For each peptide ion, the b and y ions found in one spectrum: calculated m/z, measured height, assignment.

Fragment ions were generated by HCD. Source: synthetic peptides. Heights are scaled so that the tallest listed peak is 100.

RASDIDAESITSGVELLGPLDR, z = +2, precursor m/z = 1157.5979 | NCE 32
- (175.119,54) y1
- (228.146,5) b2
- (430.204,81) b4
- (500.283,7) y4
- (543.289,7) b5
- (557.304,10) y5
- (658.315,100) b6
- (766.365,7) b15²⁺
- (783.472,21) y7
- (858.395,14) b8
- (1068.605,9) y10
- (1155.637,11) y11
- (1256.684,14) y12
- (1456.801,15) y14
- (1531.724,12) b15
- (1644.807,9) b16
- (1656.880,63) y16
- (1814.913,10) b18
- (1884.991,25) y18

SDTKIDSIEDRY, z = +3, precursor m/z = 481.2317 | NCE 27
- (182.081,10) y1
- (203.066,14) b2
- (291.630,1) y4²⁺
- (304.114,1) b3
- (338.182,6) y2
- (348.172,4) y5²⁺
- (374.180,2) b7²⁺
- (432.209,2) b4
- (453.209,22) y3
- (545.293,9) b5
- (569.791,5) y9²⁺
- (582.252,100) y4
- (620.314,26) y10²⁺
- (630.807,1) b11²⁺
- (660.320,7) b6
- (677.828,11) y11²⁺
- (695.336,8) y5
- (747.352,36) b7
- (782.368,8) y6
- (860.436,3) b8
- (897.395,8) y7
- (1010.479,9) y8

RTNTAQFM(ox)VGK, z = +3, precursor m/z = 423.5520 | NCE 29
- (147.113,11) y1
- (204.134,15) y2
- (237.127,6) b4²⁺
- (258.156,8) b2
- (272.646,3) b5²⁺
- (299.157,3) y5²⁺
- (303.203,15) y3
- (372.199,27) b3
- (450.238,15) y4
- (473.247,100) b4
- (506.250,6) y9²⁺
- (544.284,34) b5
- (597.307,37) y5
- (672.342,10) b6
- (725.365,36) y6
- (796.402,3) y7
- (819.411,2) b7

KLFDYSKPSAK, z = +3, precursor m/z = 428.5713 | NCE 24
- (147.113,13) y1
- (201.621,11) y4²⁺
- (218.150,4) y2
- (242.186,4) b2
- (265.668,3) y5²⁺
- (305.182,4) y3
- (309.184,3) y6²⁺
- (389.255,3) b3
- (390.716,48) y7²⁺
- (402.235,73) y4
- (441.740,2) b7²⁺
- (448.230,9) y8²⁺
- (490.266,1) b8²⁺
- (504.282,25) b4
- (521.764,72) y9²⁺
- (530.330,10) y5
- (533.782,1) b9²⁺
- (569.301,13) b10²⁺
- (578.306,100) y10²⁺
- (617.362,15) y6
- (667.345,8) b5
- (754.377,14) b6
- (780.425,9) y7
- (882.472,3) b7
- (895.452,15) y8
- (1042.520,3) y9

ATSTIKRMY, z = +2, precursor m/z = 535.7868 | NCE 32
- (173.092,33) b2
- (182.081,8) y1
- (313.122,4) y2
- (355.705,9) y5²⁺
- (361.172,4) b4
- (379.730,8) b7²⁺
- (406.228,24) y6²⁺
- (445.250,6) b8²⁺
- (449.744,76) y7²⁺
- (469.223,24) y3
- (474.256,3) b5
- (500.268,60) y8²⁺
- (597.318,75) y4
- (710.402,53) y5
- (758.452,3) b7
- (811.449,47) y6
- (898.482,100) y7
- (999.529,7) y8

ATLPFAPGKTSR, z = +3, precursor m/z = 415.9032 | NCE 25
- (173.092,9) b2
- (175.119,1) y1
- (182.103,1) y3²⁺
- (246.150,1) y4²⁺
- (262.151,1) y2
- (274.661,1) y5²⁺
- (286.176,1) b3
- (323.188,8) y6²⁺
- (358.706,8) y7²⁺
- (363.199,2) y3
- (383.229,1) b4
- (432.240,7) y8²⁺
- (442.255,1) b9²⁺
- (480.767,100) y9²⁺
- (491.294,1) y4
- (530.297,1) b5
- (537.309,20) y10²⁺
- (548.315,2) y5
- (587.833,2) y11²⁺
- (601.334,1) b6
- (645.368,25) y6
- (698.387,1) b7
- (716.405,11) y7
- (863.473,5) y8
- (960.526,1) y9

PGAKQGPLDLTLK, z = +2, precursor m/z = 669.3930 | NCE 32
- (147.113,36) y1
- (155.081,32) b2
- (226.119,85) b3
- (260.197,42) y2
- (354.214,36) b4
- (361.245,27) y3
- (432.732,16) b9²⁺
- (474.329,39) y4
- (482.272,30) b5
- (489.274,13) b10²⁺
- (539.294,14) b6
- (539.798,24) b11²⁺
- (556.837,20) y10²⁺
- (589.356,12) y5
- (592.356,10) y11²⁺
- (596.340,5) b12²⁺
- (620.867,26) y12²⁺
- (749.430,6) b8
- (799.492,28) y7
- (856.514,100) y8
- (864.457,33) b9
- (977.541,16) b10
- (984.572,48) y9
- (1078.589,26) b11
- (1112.667,15) y10
- (1183.704,4) y11
- (1191.673,14) b12
- (1240.726,5) y12

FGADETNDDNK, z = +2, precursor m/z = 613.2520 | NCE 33
- (147.113,26) y1
- (205.097,100) b2
- (261.156,22) y2
- (276.134,25) b3
- (376.183,13) y3
- (391.161,14) b4
- (491.210,10) y4
- (605.253,26) y5
- (706.300,66) y6
- (735.294,10) b7
- (835.343,35) y7
- (950.370,62) y8
- (1021.407,43) y9
- (1078.428,70) y10

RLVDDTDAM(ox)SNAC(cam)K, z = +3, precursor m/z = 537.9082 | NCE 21
- (147.113,17) y1
- (270.192,2) b2
- (290.131,3) y5²⁺
- (300.161,2) b5²⁺
- (307.143,15) y2
- (350.685,7) b6²⁺
- (363.649,29) y6²⁺
- (369.261,12) b3
- (378.181,13) y3
- (399.168,43) y7²⁺
- (408.198,21) b7²⁺
- (443.717,36) b8²⁺
- (456.681,13) y8²⁺
- (484.288,8) b4
- (492.223,21) y4
- (507.205,4) y9²⁺
- (517.235,47) b9²⁺
- (560.751,6) b10²⁺
- (579.255,100) y5
- (599.315,26) b5
- (617.772,3) b11²⁺
- (653.291,19) b12²⁺
- (700.362,20) b6
- (726.291,57) y6
- (733.306,5) b13²⁺
- (797.328,22) y7
- (815.389,68) b7
- (886.427,36) b8
- (912.355,11) y8
- (1033.462,3) b9
- (1120.494,1) b10
- (1234.537,1) b11
- (1305.574,1) b12